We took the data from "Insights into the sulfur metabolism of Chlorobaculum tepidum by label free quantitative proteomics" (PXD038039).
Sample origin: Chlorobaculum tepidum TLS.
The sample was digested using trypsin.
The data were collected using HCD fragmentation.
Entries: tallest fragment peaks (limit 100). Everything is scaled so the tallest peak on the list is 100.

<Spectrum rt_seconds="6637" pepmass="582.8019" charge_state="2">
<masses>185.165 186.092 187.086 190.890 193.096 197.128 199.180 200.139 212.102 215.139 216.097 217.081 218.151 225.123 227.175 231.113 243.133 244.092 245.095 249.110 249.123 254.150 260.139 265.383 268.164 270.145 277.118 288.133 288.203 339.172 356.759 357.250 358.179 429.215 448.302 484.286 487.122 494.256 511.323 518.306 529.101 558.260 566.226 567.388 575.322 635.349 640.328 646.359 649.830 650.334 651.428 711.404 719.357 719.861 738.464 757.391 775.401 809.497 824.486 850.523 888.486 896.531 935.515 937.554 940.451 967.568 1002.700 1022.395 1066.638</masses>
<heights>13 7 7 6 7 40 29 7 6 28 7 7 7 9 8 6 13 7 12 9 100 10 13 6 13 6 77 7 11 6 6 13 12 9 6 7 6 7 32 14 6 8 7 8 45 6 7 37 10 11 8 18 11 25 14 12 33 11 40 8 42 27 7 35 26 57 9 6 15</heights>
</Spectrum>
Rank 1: FEIEAPM(ox)IAK, probability 99%
Modified residues: oxidation on M7
Elemental formula: C53H85N11O16S
Explained intensity: 41%
Protein: Hydrogenase, putative (CT0474, Q8KF58)
Residues: 17-26
Taxon: Chlorobaculum tepidum
Stretches of unproven order: F1-E2, P6-I8, A9-K10
Peak labels: 200.139 -> y2-H2O+ | 218.151 -> y2+ | 249.123 -> a2+ | 277.118 -> b2+ | 358.179 -> PM(ox)I internal | 429.215 -> APM(ox)I internal | 511.323 -> y5-CH4SO+ | 575.322 -> y5+ | 646.359 -> y6+ | 711.404 -> y7-CH4SO+ | 757.391 -> y7-H2O+ | 775.401 -> y7+ | 824.486 -> y8-CH4SO+ | 888.486 -> y8+